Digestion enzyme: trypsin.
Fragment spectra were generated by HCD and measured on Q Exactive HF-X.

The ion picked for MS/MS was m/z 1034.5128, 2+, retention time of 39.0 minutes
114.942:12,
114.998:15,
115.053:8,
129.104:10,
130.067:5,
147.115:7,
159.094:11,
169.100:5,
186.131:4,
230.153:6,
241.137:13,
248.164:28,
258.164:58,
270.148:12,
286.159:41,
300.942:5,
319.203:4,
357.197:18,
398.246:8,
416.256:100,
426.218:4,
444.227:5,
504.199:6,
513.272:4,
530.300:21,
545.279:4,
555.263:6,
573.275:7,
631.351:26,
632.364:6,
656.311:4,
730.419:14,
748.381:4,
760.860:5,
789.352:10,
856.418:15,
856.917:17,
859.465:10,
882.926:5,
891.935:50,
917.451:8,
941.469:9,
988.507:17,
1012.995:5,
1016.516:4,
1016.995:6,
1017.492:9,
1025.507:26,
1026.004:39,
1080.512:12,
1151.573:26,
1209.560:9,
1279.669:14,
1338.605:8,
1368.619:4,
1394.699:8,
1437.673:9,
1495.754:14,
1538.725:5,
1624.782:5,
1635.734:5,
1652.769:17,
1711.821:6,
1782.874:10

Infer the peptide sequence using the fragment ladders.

With m/z 1034.5128 and charge 2+, the precursor has a neutral mass of 2067.011 Da.

From the C-terminus, the y series, with water plus one proton (19.018) as its origin:
y1 147.115: +128.097 = K
y2 248.164: +101.049 = T
y3 319.203: +71.039 = A
y4 416.256: +97.053 = P
y5 530.300: +114.044 = N
y6 631.351: +101.051 = T
y7 730.419: +99.068 = V
y8 859.465: +129.046 = E
y9 988.507: +129.042 = E
y10 1151.573: +163.066 = Y
y11 1279.669: +128.096 = K
y12 1394.699: +115.030 = D
y13 1495.754: +101.055 = T
y14 1624.782: +129.028 = E
y15 1711.821: +87.039 = S
y16 1782.874: +71.053 = A
Subtracting the last y ion from MH+: 285.14 = a gap, perhaps E + R, or V + W

From the N-terminus, the b series, with one proton (1.007) as its origin:
b2 286.159: +285.152 = a gap, perhaps E + R, or V + W
b3 357.197: +71.038 = A
b4 444.227: +87.030 = S
b5 573.275: +129.048 = E
b7 789.352: +216.077 = a gap, perhaps D + T, or E + S
b8 917.451: +128.099 = K
b9 1080.512: +163.061 = Y
b10 1209.560: +129.048 = E
b11 1338.605: +129.045 = E
b12 1437.673: +99.068 = V
b13 1538.725: +101.052 = T
b14 1652.769: +114.044 = N

Reading, N- to C-terminus: <285.152>ASETDKYEEVTNPATK (unresolved stretches are given as masses).

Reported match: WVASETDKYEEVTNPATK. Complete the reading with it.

WV weighs 285.148, for the gap of 285.152.
Whole peptide: calculated 2066.980 Da, measured 2067.011.

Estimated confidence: 0.99
Ions assigned: 147.115 y1 | 248.164 y2 | 319.203 y3 | 416.256 y4 | 530.300 y5 | 631.351 y6 | 730.419 y7 | 859.465 y8 | 988.507 y9 | 1151.573 y10 | 1279.669 y11 | 1394.699 y12 | 1495.754 y13 | 748.381 y13++ | 1624.782 y14 | 1711.821 y15 | 856.418 y15++ | 1782.874 y16 | 891.935 y16++ | 941.469 y17++ | 286.159 b2 | 357.197 b3 | 444.227 b4 | 573.275 b5 | 789.352 b7 | 917.451 b8 | 1080.512 b9 | 1209.560 b10 | 1338.605 b11 | 1437.673 b12 | 1538.725 b13 | 1652.769 b14 | 129.104 y1-H2O | 230.153 y2-H2O | 398.246 y4-H2O | 513.272 y5-NH3 | 882.926 y16-H2O++ | 426.218 b4-H2O | 555.263 b5-H2O | 656.311 b6-H2O | 760.860 b13-H2O++ | 1635.734 b14-NH3 | 258.164 a2 | 545.279 a5 | 1025.507 prec-H2O++ | 1026.004 prec-NH3++ | 169.100 internal PA | 270.148 internal PAT | 159.094 W immonium | 856.917 y15++ M+1